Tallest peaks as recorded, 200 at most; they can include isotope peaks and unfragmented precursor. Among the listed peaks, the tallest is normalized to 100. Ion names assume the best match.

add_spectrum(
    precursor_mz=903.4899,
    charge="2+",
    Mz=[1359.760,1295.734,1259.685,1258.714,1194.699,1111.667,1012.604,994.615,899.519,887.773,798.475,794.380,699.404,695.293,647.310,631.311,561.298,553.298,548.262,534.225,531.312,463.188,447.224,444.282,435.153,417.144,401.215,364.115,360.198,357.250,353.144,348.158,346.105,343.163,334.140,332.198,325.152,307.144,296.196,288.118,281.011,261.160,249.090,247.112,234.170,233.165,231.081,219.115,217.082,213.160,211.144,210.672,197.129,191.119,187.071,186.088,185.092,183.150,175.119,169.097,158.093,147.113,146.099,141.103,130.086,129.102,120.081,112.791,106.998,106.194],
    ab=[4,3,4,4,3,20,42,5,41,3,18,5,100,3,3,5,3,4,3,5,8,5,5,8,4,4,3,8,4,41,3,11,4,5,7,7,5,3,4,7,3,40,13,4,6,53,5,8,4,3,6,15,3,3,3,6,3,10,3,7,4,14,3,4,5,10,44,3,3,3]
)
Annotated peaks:
147.11  y1 +K
357.25  y3 +PI
444.28  y4 +S
531.31  y5 +S
699.40  y7 +PA
798.48  y8 +V
899.52  y9 +T
1012.60  y10 +I
1111.67  y11 +V
1258.71  y12 +M[Oxidation]
1359.76  y13 +T
261.16  b2 +LF
332.20  b3 +A
447.22  b4 +D
794.38  b7 +TM[Oxidation]V
129.10  y1-H2O
130.09  y1-NH3
631.31  b6-CH4SO
233.17  a2
141.10  int(PA-CO)
169.10  int(PA)
183.15  int(PI-CO)
185.09  int(SP)
187.07  int(AD)
191.12  int(FA-CO)
197.13  int(VP)
211.14  int(PI)
213.16  int(VI)
217.08  int(DT)
219.12  int(FA)
231.08  int(TM[Oxidation]-H2O)
247.11  int(M[Oxidation]V)
249.09  int(TM[Oxidation])
288.12  int(ADT)
334.14  int(FAD)
343.16  int(PASS)
346.11  int(DTM[Oxidation]-H2O)
348.16  int(TM[Oxidation]V)
360.20  int(M[Oxidation]VI)
364.12  int(DTM[Oxidation])
435.15  int(ADTM[Oxidation])
463.19  int(DTM[Oxidation]V)
553.30  int(PASSPI)
120.08  imm. F
234.17  a2 isotope
Possible identities:
1. LFADTM[Oxidation]VITVPASSPIK (high, 99%)
PTMs: oxidation on M6
Formula: C82H136N18O25S
Theoretical neutral mass: 1804.9645 Da
Bond coverage: 13 of 16
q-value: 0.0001
Neutral mass: 1804.965 Da

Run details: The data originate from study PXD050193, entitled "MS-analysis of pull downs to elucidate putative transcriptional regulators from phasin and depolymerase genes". organism=Cupriavidus necator H16. Cleavage enzyme: trypsin. Instrument: Q Exactive HF. The peak lists were processed by MaxQuant, which moves fragments of known charge to their 1+ m/z.